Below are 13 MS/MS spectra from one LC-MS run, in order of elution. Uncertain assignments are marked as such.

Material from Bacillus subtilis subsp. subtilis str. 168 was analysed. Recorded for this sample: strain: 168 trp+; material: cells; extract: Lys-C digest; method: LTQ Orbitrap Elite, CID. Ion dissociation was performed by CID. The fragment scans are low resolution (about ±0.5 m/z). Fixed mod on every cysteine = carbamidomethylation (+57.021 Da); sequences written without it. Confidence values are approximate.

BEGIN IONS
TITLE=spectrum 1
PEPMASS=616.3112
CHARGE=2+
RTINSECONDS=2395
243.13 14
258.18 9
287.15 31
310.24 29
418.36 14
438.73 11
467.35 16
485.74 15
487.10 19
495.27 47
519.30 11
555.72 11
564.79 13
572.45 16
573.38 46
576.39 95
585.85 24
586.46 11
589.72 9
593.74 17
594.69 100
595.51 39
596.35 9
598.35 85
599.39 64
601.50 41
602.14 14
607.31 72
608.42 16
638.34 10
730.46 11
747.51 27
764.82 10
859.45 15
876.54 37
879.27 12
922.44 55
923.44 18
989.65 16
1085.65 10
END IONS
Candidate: ELIEK(+43.01)GGDAEK (90%)
Neutral mass: 1230.608 Da
Peaks accounted for:
- y5, 519.30
- y6, 576.39
- y7, 747.51
- y8, 876.54
- y9, 989.65
- y9++, 495.27
- b2, 243.13
- b10, 1085.65
- y2-H2O, 258.18
- y7-NH3, 730.46
- b4-H2O, 467.35
- p-H2O++, 607.31

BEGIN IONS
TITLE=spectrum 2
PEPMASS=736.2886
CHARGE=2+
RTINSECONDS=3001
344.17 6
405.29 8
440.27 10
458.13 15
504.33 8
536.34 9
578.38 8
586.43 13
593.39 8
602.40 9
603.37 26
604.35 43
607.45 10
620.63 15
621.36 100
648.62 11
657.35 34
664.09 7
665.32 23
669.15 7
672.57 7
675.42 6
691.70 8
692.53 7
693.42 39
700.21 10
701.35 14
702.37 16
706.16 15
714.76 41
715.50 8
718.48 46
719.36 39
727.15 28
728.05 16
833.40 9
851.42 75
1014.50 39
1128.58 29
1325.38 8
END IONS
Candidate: (+43.01)-DNANYGEEMEEK (75%); else none of these (25%)
Neutral mass: 1470.563 Da
Peaks accounted for:
- y3, 405.29
- y4, 536.34
- y5, 665.32
- y7, 851.42
- y8, 1014.50
- y9, 1128.58
- y11++, 657.35
- b3, 344.17
- b4, 458.13
- b5, 621.36
- b11, 1325.38
- y7-H2O, 833.40
- b4-H2O, 440.27
- b5-H2O, 603.37
- b5-NH3, 604.35
- a5, 593.39
- p-H2O++, 727.15

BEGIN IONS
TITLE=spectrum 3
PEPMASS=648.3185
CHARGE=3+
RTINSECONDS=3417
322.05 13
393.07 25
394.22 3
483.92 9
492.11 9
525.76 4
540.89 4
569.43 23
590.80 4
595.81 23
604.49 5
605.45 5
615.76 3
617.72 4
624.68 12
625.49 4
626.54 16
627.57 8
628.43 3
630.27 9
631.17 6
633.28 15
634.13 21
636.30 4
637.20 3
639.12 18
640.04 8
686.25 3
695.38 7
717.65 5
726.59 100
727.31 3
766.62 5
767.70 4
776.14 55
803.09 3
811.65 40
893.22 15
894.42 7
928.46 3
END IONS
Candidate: (+43.01)-DYAVWQSRQAAEGYKK (85%); else none of these (15%)
Neutral mass: 1941.934 Da
Peaks accounted for:
- y6, 695.38
- y10++, 569.43
- y11++, 633.28
- y12++, 726.59
- y13++, 776.14
- y14++, 811.65
- y15+++, 595.81
- b2, 322.05
- b3, 393.07
- b4, 492.11
- b7 or y15++, 893.22
- b3 iso1, 394.22

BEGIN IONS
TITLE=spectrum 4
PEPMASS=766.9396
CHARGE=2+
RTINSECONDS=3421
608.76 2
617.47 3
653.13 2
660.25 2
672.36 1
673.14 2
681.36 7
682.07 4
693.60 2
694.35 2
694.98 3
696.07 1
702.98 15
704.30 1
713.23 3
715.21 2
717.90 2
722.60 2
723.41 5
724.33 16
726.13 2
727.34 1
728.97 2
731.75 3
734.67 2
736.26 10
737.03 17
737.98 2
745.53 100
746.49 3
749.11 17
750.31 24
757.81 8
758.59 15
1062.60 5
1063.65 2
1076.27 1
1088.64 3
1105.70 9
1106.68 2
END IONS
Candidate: VTVKPEVKLGEYK(+43.01) (25%); else none of these (75%)
Neutral mass: 1531.865 Da
Peaks accounted for:
- y9, 1105.70
- y10++, 617.47
- y9-NH3, 1088.64
- b7-NH3, 736.26
- p-H2O++, 757.81
- y9 iso1, 1106.68

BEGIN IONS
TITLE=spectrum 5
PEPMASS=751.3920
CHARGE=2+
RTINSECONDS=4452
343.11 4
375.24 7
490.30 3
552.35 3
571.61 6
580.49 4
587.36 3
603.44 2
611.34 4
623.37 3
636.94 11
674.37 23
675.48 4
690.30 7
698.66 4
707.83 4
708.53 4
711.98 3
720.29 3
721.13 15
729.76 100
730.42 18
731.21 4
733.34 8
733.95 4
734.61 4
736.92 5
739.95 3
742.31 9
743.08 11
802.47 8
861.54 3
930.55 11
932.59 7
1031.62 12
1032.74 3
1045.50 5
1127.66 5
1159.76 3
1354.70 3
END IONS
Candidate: (+43.01)-WLQTGAKPSDTVR (90%)
Neutral mass: 1500.769 Da
Peaks accounted for:
- y3, 375.24
- y4, 490.30
- y6, 674.37
- y7, 802.47
- y9, 930.55
- y10, 1031.62
- y11, 1159.76
- y11++, 580.49
- y12++, 636.94
- b2, 343.11
- b10, 1127.66
- b5-H2O, 611.34
- p-H2O++, 742.31
- y6 iso1, 675.48
- y10 iso1, 1032.74

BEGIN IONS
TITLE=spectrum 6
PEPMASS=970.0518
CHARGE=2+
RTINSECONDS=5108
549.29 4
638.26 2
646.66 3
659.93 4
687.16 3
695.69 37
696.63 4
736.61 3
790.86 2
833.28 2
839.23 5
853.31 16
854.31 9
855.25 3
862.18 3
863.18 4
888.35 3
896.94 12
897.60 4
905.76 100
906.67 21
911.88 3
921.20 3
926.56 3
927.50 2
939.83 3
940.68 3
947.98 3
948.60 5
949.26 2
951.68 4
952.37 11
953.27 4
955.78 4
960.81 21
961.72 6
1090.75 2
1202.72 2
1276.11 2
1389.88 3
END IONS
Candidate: VNPVGLRIGVIRDWESK selected as M+1 (75%); else none of these (25%)
Neutral mass: 1938.089 Da (M+1 peak)
Peaks accounted for:
- y4, 549.29
- y10, 1202.72
- y15++, 863.18
- b13, 1389.88
- b13++, 695.69
- b15++, 853.31
- b16++, 896.94
- a11, 1090.75
- p-H2O++, 960.81

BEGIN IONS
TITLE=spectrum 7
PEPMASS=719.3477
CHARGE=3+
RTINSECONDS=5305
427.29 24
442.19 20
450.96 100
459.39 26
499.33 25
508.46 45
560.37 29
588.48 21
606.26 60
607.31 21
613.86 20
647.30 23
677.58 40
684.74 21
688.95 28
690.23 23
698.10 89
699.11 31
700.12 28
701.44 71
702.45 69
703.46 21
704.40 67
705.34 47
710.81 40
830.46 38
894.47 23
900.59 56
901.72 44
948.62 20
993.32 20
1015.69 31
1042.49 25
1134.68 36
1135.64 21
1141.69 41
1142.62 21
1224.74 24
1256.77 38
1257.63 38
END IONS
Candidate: (+43.01)-ISVRTDDPDVDPVGSCVGPK (30%); else none of these (70%)
Neutral mass: 2155.021 Da
Peaks accounted for:
- y5, 560.37
- y6, 647.30
- y7, 704.40
- y9, 900.59
- y9++, 450.96
- y10, 1015.69
- y10++, 508.46
- b4, 499.33
- b7, 830.46
- b9, 1042.49
- b10, 1141.69
- b11, 1256.77
- b12++, 677.58
- b10 iso1, 1142.62
- b11 iso1, 1257.63

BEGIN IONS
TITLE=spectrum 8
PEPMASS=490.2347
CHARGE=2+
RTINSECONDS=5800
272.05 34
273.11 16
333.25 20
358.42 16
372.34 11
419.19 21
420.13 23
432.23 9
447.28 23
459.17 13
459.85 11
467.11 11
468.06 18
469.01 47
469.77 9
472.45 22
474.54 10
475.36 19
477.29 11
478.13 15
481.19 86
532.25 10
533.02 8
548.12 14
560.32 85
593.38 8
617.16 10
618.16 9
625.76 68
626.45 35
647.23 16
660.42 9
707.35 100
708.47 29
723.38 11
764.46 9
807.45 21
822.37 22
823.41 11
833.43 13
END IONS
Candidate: (+43.01)-GDGFGAVWK (85%); else none of these (15%)
Neutral mass: 978.455 Da
Peaks accounted for:
- y2, 333.25
- y3, 432.23
- y5, 560.32
- y6, 707.35
- y7, 764.46
- b3, 273.11
- b4, 420.13
- b5, 477.29
- b6, 548.12
- b7, 647.23
- b8, 833.43
- b5-H2O, 459.17
- p-H2O++, 481.19
- y6 iso1, 708.47

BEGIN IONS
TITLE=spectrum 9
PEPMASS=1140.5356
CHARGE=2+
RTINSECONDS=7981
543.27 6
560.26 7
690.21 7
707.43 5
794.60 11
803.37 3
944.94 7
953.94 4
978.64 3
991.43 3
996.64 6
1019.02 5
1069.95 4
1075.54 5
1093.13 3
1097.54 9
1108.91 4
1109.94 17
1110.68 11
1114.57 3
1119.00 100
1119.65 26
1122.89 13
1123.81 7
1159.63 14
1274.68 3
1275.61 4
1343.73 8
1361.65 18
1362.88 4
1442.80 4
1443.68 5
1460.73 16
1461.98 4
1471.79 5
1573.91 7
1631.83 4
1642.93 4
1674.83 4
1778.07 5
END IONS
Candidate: (+43.01)-SLMQGFIVSDYSDRFSEGAK (85%); else none of these (15%)
Neutral mass: 2279.057 Da
Peaks accounted for:
- y7, 794.60
- y9, 996.64
- y10, 1159.63
- y11, 1274.68
- y12, 1361.65
- y13, 1460.73
- y14, 1573.91
- y16, 1778.07
- y18++, 1019.02
- y19++, 1075.54
- b5, 560.26
- b6, 707.43
- b14, 1642.93
- y13-H2O, 1442.80
- y13-NH3, 1443.68
- b5-NH3, 543.27
- b6-NH3, 690.21
- b7-NH3, 803.37

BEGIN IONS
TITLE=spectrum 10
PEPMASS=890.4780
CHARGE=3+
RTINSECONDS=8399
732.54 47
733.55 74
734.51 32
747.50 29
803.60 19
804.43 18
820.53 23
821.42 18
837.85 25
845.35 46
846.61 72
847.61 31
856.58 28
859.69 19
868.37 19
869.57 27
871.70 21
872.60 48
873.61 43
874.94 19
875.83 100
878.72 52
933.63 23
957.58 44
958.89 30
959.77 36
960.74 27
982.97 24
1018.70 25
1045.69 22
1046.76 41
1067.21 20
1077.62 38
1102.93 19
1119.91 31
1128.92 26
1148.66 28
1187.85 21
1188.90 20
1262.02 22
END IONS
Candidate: (+43.01)-KTEAALVFQSGFTTNQGVLSSILSK (35%); else none of these (65%)
Neutral mass: 2668.412 Da
Peaks accounted for:
- y7, 747.50
- y8, 846.61
- y18++, 957.58
- b19++, 1018.70
- b24++, 1262.02
- b16-H2O++ or y17-H2O++, 874.94
- y8 iso1, 847.61

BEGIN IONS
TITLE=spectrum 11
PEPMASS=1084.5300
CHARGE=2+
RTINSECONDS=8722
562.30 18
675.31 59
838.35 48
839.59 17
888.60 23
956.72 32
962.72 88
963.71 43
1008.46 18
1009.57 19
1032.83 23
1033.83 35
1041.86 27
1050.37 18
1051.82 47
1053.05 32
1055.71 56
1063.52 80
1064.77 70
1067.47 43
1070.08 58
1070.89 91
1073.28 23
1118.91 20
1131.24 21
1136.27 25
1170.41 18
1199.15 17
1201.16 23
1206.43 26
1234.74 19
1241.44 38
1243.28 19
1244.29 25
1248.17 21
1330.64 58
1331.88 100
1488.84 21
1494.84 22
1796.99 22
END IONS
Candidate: (+43.01)-IEFELYPEAAPGTVANFEK (35%); else none of these (65%)
Neutral mass: 2167.045 Da
Peaks accounted for:
- y9, 962.72
- y10, 1033.83
- y13, 1330.64
- b4, 562.30
- b5, 675.31
- b6, 838.35
- b10, 1206.43
- y9 iso1, 963.71

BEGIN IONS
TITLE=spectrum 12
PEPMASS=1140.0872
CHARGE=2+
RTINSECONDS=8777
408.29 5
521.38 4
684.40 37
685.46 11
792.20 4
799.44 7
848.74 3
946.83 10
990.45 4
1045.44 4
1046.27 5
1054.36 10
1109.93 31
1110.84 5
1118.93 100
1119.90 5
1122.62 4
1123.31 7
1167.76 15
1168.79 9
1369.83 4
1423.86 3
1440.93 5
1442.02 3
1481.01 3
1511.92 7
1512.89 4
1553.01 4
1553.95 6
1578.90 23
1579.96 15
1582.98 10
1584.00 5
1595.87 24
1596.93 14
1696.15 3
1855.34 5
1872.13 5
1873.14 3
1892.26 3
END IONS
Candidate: (+43.01)-EQSPVIAAASDRLVDYLGGFK (85%); else none of these (15%)
Neutral mass: 2278.160 Da
Peaks accounted for:
- y4, 408.29
- y5, 521.38
- y6, 684.40
- y7, 799.44
- y10, 1167.76
- y12, 1369.83
- y13, 1440.93
- y14, 1511.92
- y15, 1582.98
- y15++, 792.20
- y16, 1696.15
- y16++, 848.74
- y18, 1892.26
- y18++, 946.83
- y19++, 990.45
- y20++, 1054.36
- b14, 1481.01
- b15, 1595.87
- b17, 1872.13
- y13-NH3, 1423.86
- b15-NH3, 1578.90
- y6 iso1, 685.46
- y10 iso1, 1168.79
- y13 iso1, 1442.02
- y14 iso1, 1512.89
- b15-NH3 iso1, 1579.96
- y15 iso1, 1584.00
- b15 iso1, 1596.93
- b17 iso1, 1873.14

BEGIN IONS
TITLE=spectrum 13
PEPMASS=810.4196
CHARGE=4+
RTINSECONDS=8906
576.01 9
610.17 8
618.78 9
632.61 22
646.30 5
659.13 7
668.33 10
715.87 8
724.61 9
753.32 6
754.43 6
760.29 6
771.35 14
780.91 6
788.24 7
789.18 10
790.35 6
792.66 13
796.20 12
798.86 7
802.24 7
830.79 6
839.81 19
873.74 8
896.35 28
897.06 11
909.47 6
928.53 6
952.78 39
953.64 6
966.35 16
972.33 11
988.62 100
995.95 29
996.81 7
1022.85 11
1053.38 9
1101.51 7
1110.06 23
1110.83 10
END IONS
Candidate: NNEHLDILSNIAIICSEEENIERLISAK selected as M+1 (65%); else NNEHLDILSNIAIICSEEEN(+0.98)IERLISAK (10%); else none of these (25%)
Neutral mass: 3237.649 Da (M+1 peak)
Peaks accounted for under the best match:
- y16++, 952.78
- y19++, 1101.51
- b10++, 576.01
- b11++, 632.61
- b13++, 724.61
- b14++, 780.91